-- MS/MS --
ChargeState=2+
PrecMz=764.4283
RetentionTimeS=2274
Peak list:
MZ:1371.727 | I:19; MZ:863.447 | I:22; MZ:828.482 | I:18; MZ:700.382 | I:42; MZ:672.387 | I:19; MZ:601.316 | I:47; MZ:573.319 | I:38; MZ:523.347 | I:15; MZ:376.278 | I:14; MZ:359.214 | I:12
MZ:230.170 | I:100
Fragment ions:
- 376.278: y1 +K[+229.1629]
- 523.347: y2 +F
- 828.482: y5 +YAA
- 359.214: b1 +[+229.1629]-E
- 601.316: b3 +NQ
- 700.382: b4 +V
- 863.447: b5 +Y
- 573.319: a3
- 672.387: a4
- 230.170: cleaved tag
Peptide: [+229.1629]-ENQVYAAFK[+229.1629]
Confidence: 0.99
Molecular formula: C65[13C]8H112N14[15N]2O19
Precursor error: -5.1 ppm
Bonds covered: 6 of 8
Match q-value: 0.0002
From protein: Succinate--CoA ligase [GDP-forming] subunit beta, mitochondrial (suclg2, F1R7X5)
Species: Danio rerio
Precursor neutral mass: 1526.842 Da
Residues the ladder does not order: N2-Q3

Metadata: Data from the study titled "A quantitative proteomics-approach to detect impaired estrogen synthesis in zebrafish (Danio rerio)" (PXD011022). Biological source: Danio rerio. Sample conditions: material: liver; time: 21 days exposure. Digestion of the proteins employed trypsin. Note that the instrument was Q Exactive.